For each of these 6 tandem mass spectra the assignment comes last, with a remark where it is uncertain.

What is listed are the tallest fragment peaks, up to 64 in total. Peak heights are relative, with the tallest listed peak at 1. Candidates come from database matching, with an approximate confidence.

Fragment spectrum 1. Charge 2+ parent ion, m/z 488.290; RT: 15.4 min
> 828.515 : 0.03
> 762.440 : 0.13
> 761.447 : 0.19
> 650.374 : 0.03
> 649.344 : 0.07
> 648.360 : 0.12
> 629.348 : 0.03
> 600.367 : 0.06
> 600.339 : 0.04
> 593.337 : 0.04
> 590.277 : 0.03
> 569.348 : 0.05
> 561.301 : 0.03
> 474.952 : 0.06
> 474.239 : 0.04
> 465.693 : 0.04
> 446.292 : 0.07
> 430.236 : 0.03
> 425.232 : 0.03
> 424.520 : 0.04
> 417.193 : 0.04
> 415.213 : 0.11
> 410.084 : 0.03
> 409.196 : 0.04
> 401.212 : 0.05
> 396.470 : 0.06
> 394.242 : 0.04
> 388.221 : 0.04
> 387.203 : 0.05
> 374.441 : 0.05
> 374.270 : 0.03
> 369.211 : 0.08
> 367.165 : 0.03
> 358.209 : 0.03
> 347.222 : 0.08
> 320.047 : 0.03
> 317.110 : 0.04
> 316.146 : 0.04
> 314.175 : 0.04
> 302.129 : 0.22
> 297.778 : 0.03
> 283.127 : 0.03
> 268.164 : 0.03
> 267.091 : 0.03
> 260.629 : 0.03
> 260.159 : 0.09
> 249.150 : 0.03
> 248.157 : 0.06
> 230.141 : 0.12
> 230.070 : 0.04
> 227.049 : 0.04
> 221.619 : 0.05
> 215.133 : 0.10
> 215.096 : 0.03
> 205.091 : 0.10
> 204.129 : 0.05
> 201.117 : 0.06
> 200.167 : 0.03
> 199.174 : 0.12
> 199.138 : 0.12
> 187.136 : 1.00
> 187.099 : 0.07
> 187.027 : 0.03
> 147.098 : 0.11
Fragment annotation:
* 248.157 = y2 +TK
* 347.222 = y3 +V
* 446.292 = y4 +V
* 648.360 = y6 +SD
* 761.447 = y7 +L
* 215.133 = b2 +TL
* 629.348 = b6
Assignment: TLLSDVVTK
P(correct): 90%
Explained intensity: 14%
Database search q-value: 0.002

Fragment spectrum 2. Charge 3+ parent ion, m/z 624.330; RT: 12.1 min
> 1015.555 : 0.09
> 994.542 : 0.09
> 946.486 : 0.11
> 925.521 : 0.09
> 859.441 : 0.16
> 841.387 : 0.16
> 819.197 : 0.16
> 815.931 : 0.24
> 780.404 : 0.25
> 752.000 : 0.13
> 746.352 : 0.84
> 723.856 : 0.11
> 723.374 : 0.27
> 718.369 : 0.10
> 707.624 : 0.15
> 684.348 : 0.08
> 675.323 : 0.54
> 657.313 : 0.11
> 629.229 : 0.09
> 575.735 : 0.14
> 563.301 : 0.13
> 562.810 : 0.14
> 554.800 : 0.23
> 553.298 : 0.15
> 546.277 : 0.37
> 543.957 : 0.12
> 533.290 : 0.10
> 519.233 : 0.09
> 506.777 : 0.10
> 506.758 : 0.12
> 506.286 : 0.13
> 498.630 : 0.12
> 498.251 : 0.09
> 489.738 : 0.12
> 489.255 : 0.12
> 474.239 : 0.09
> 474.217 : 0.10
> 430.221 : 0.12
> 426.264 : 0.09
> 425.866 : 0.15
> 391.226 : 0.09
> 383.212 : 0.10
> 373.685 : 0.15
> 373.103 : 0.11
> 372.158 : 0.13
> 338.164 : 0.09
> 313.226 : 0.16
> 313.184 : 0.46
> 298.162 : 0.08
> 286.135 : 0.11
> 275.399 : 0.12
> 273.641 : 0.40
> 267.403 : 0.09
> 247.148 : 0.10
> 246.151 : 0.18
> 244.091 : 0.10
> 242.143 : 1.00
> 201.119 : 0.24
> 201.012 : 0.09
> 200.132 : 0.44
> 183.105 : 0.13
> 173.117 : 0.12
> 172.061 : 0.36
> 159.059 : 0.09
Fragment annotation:
* 383.212 = y3 +HAR
* 546.277 = y4 +Y
* 273.641 = y4(2+)
* 675.323 = y5 +E
* 338.164 = y5(2+)
* 746.352 = y6 +A
* 373.685 = y6(2+)
* 859.441 = y7 +L
* 430.221 = y7(2+)
* 946.486 = y8 +S
* 723.374 = y14(2+)
* 313.184 = b3 +LQA
* 426.264 = b4 +L
* 925.521 = b10
* 506.777 = b11(2+) +S
* 657.313 = y5-H2O
* 994.542 = b11-H2O
* 554.800 = b12-NH3(2+)
* 244.091 = int(EGG)
Assignment: LQALKEGGGASLAEYHAR
P(correct): 90%
Explained intensity: 38%
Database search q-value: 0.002

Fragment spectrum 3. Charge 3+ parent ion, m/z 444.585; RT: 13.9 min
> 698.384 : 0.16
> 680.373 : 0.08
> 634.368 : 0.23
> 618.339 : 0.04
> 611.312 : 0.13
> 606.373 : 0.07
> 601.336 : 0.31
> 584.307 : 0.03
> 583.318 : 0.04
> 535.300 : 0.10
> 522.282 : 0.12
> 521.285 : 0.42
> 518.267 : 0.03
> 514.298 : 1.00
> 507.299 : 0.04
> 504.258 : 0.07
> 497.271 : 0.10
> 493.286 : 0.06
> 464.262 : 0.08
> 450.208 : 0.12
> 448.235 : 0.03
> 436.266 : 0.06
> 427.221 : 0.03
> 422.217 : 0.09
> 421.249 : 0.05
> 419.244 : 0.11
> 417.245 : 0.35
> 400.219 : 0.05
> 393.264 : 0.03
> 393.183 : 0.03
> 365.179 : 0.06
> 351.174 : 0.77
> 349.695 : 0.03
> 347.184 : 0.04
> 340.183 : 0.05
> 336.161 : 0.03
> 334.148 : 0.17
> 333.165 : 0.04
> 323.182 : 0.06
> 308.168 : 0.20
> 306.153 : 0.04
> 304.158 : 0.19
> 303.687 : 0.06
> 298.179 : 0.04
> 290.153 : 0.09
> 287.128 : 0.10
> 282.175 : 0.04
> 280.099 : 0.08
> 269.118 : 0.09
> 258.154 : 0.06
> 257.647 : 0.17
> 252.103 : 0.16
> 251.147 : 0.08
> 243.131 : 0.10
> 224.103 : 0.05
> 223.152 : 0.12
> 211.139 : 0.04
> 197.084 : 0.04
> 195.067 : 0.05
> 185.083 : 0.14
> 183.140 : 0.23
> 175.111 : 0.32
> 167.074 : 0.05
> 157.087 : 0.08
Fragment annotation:
* 304.158 = y2 +ER
* 417.245 = y3 +I
* 514.298 = y4 +P
* 601.336 = y5 +S
* 698.384 = y6 +P
* 349.695 = y6(2+)
* 351.174 = b3 +VNH
* 464.262 = b4 +I
* 521.285 = b5 +G
* 634.368 = b6 +L
* 400.219 = y3-NH3
* 497.271 = y4-NH3
* 583.318 = y5-H2O
* 584.307 = y5-NH3
* 680.373 = y6-H2O
* 333.165 = b3-H2O
* 334.148 = b3-NH3
* 504.258 = b5-NH3
* 323.182 = a3
* 436.266 = a4
* 493.286 = a5
* 606.373 = a6
* 298.179 = int(LPS)
* 422.217 = int(NHIG)
* 427.221 = int(SPIE)
Assignment: VNHIGLPSPIER
P(correct): 99%
Explained intensity: 57%
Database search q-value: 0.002

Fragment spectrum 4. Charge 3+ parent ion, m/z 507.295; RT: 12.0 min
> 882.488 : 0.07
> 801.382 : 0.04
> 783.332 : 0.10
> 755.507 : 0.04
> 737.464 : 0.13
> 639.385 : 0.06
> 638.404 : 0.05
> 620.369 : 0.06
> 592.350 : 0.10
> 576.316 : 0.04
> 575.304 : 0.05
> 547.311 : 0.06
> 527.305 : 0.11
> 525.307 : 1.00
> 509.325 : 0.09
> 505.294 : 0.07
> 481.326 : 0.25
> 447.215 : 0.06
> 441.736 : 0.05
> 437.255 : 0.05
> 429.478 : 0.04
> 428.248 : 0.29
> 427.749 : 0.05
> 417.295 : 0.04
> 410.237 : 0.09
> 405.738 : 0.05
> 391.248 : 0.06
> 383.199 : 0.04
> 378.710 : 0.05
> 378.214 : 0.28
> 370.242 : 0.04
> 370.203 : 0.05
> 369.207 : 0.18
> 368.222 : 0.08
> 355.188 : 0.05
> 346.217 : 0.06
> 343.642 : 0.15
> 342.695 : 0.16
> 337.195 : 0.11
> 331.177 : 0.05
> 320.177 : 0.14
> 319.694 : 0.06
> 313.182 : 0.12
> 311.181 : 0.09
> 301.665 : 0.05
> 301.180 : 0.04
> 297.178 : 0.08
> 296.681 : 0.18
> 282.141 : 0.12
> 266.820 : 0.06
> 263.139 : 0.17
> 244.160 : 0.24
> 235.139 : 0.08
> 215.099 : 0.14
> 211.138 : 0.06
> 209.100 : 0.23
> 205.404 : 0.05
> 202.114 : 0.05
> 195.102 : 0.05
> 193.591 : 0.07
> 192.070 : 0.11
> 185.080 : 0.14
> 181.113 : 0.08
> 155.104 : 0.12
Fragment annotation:
* 428.248 = y4
* 525.307 = y5 +P
* 319.694 = y6(2+) +L
* 737.464 = y7 +V
* 592.350 = y11(2+)
* 209.100 = b2 +AH
* 337.195 = b3 +K
* 882.488 = b8
* 313.182 = y3-H2O
* 410.237 = y4-H2O
* 620.369 = y6-H2O
* 311.181 = y6-NH3(2+)
* 320.177 = b3-NH3
* 383.199 = b7-H2O(2+)
Assignment: AHKPSVYVLPPSPK
P(correct): 90%
Explained intensity: 36%
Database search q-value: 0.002

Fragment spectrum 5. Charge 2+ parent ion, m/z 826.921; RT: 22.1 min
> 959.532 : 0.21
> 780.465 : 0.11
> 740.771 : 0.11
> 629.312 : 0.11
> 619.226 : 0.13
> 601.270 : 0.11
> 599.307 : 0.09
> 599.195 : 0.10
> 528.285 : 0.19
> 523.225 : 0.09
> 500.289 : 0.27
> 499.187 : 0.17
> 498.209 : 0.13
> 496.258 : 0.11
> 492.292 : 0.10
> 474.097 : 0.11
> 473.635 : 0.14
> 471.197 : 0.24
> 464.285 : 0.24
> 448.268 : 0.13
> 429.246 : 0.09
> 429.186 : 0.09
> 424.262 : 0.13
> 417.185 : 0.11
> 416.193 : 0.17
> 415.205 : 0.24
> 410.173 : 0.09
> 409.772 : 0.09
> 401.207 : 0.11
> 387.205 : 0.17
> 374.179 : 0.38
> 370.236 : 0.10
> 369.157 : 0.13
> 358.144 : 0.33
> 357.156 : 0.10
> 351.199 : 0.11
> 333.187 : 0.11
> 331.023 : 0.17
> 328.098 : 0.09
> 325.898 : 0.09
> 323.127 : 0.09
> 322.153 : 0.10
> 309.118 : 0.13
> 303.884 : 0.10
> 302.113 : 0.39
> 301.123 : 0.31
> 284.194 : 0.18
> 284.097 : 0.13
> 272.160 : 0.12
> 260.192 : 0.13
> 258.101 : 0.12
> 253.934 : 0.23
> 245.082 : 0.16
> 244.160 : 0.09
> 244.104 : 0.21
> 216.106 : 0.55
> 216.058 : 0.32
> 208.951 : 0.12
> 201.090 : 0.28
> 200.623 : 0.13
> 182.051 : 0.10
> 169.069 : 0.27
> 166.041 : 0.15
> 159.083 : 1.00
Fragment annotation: none
Assignment: no peptide assigned

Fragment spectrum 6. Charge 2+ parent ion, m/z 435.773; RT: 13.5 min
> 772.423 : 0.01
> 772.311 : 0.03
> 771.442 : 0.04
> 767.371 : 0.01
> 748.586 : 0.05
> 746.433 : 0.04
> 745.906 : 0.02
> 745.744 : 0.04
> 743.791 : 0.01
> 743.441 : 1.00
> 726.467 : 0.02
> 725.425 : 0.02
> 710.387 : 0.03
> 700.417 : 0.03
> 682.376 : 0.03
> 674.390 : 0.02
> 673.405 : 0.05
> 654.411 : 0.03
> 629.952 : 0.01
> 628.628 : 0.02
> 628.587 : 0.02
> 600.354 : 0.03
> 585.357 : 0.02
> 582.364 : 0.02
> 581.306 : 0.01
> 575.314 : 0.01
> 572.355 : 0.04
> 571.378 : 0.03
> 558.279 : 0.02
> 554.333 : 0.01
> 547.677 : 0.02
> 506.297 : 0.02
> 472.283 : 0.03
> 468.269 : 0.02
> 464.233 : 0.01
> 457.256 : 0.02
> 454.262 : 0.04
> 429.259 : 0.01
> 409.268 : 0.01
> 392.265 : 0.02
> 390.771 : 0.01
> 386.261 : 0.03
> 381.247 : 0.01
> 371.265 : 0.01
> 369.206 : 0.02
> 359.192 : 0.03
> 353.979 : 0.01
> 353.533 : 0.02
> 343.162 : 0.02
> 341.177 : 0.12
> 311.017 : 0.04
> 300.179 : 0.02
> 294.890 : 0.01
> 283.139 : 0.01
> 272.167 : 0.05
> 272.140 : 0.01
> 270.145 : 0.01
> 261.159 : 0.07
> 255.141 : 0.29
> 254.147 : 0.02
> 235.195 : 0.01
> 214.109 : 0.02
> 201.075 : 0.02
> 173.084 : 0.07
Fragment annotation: none
Assignment: not identified

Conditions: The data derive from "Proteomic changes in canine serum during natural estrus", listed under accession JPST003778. Proteins were subjected to digestion with trypsin.